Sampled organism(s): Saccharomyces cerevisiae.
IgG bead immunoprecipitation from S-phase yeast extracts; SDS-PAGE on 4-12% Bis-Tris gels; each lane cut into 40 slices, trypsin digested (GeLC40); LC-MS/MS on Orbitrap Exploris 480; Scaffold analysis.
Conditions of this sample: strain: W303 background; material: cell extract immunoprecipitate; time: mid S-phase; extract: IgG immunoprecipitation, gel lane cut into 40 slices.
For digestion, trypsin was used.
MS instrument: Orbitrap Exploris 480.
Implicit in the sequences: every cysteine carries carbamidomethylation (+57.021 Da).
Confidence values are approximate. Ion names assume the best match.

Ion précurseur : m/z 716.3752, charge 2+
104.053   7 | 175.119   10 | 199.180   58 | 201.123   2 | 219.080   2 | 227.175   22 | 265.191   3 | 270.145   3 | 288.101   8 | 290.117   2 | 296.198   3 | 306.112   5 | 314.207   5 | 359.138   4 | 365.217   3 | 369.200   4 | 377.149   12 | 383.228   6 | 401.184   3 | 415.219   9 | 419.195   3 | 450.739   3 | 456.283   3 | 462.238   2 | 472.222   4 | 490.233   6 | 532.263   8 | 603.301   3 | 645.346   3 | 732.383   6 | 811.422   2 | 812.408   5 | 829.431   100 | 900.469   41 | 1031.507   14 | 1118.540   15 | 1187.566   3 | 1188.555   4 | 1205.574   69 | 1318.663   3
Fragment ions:
  175.119 y1 +R
  369.200 y3 +GH
  532.263 y4 +Y
  645.346 y5 +I
  732.383 y6 +S
  829.431 y7 +P
  415.219 y7 2+
  450.739 y8 2+ +A
  1031.507 y9 +M
  1118.540 y10 +S
  1205.574 y11 +S
  1318.663 y12 +I
  227.175 b2 +II
  314.207 b3 +S
  811.422 y7-H2O
  812.408 y7-NH3
  1187.566 y11-H2O
  1188.555 y11-NH3
  296.198 b3-H2O
  383.228 b4-H2O
  199.180 a2
  201.123 internal IS
  219.080 internal SM
  288.101 internal SSM-H2O
  290.117 internal SMA
  306.112 internal SSM
  377.149 internal SSMA
  419.195 internal ISSM
  104.053 immonium M
Likeliest peptide: IISSMAPSIYGHR
ID confidence: secure
Competing matches: none found
Modifications: none; Molecular formula: C63H102N18O18S; Precursor error: +1.3 ppm; Bond coverage: 11 of 12; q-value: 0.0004; Protein: DNA replication licensing factor MCM2 (MCM2, P29469); Position in protein: 497-509; Stretches of unproven order: G11-H12